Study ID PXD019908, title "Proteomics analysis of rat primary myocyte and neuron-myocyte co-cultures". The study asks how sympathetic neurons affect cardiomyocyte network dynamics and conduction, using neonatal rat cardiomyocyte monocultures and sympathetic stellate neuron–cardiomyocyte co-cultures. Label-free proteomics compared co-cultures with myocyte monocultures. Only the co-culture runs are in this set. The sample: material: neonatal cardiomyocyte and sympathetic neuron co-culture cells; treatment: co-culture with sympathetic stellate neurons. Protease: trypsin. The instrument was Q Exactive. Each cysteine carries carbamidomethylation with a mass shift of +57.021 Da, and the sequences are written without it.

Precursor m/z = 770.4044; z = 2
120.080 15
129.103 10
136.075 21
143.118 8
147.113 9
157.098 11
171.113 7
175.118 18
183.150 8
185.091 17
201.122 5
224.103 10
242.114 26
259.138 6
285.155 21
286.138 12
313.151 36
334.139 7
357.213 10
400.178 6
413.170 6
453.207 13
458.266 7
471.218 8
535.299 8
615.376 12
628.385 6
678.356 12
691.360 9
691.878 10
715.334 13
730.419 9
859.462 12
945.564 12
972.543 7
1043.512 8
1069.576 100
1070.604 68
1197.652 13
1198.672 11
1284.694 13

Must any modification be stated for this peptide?
No modification to report.

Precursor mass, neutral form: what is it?
1538.794 Da [(m/z − 1.00728) × 2].

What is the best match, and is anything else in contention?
{"ASPSGAPLEDVVIER": "secure"}

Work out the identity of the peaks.
y1 175.118; int PSG-H2O 224.103; int PSG 242.114; int PSGA 313.151; b5 400.178; b6-H2O 453.207; b6 471.218; y9++ 535.299; y5 615.376; y13++ 691.360; y6 730.419; y7 859.462; y8 972.543; y9 1069.576; y11 1197.652; y12 1284.694

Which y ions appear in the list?
y1, y5, y6, y7, y8, y9, y11, y12 and y13.

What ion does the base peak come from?
The ion y9 gives the peak at m/z 1069.576; it corresponds to the last 9 residues (PLEDVVIER), charge 1+.

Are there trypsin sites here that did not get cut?
No missed cleavages.

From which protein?
peptidylprolyl isomerase (Fkbp10, Q5U2V1), residues 39 to 53; the same sequence is also encoded elsewhere (other genes: 1).